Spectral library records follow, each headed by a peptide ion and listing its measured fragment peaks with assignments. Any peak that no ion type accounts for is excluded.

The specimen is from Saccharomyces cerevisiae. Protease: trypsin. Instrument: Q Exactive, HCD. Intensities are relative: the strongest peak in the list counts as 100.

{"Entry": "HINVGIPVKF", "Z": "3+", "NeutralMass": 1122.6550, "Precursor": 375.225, "msms": [[86.097, 100, "immonium L/I"], [521.283, 52, "b5"], [245.655, 38, "y4++"], [294.181, 27, "y2"], [490.303, 27, "y4"], [110.072, 21, "immonium H"], [365.193, 19, "b3"], [120.081, 19, "immonium F"], [84.082, 14, "immonium K-NH3"], [197.129, 12, "y3++"], [251.150, 11, "b2"], [325.224, 10, "int. PVK"], [223.156, 9, "a2"], [261.144, 8, "b5++"], [464.262, 7, "b4"], [347.183, 7, "b3-H2O"], [228.171, 6, "int. VK"], [277.154, 5, "y2-NH3"], [493.288, 4, "a5"], [393.251, 4, "y3"], [228.135, 3, "int. IN"], [504.259, 3, "b5-NH3"], [200.139, 3, "int. IN-CO"]]}
Probability correct: 99%

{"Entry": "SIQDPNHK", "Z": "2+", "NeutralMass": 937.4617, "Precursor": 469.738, "msms": [[173.129, 100, "a2"], [495.268, 31, "y4"], [201.124, 18, "b2"], [738.353, 15, "y6"], [361.168, 14, "y6-NH3++"], [129.103, 14, "y1-H2O"], [721.328, 14, "y6-NH3"], [86.097, 14, "immonium L/I"], [101.072, 13, "immonium Q"], [610.295, 9, "y5"], [360.675, 9, "y6-H2O++"], [244.093, 8, "int. QD"], [84.082, 8, "immonium K-NH3"], [369.681, 7, "y6++"], [284.172, 6, "y2"], [720.343, 5, "y6-H2O"], [147.113, 5, "y1"], [478.241, 5, "y4-NH3"], [84.045, 4, "immonium Q-NH3"], [248.137, 3, "y4++"], [110.072, 3, "immonium H"], [477.257, 3, "y4-H2O"], [426.223, 3, "y7++"], [130.087, 3, "y1-NH3"], [87.056, 3, "immonium N"], [329.183, 3, "b3"], [266.162, 2, "y2-H2O"], [461.228, 2, "prec-NH3++"], [444.209, 2, "b4"], [70.066, 2, "immonium P"], [398.215, 2, "y3"], [242.150, 1, "int. IQ"], [464.191, 1, "int. DPNH"]]}
Probability correct: 99%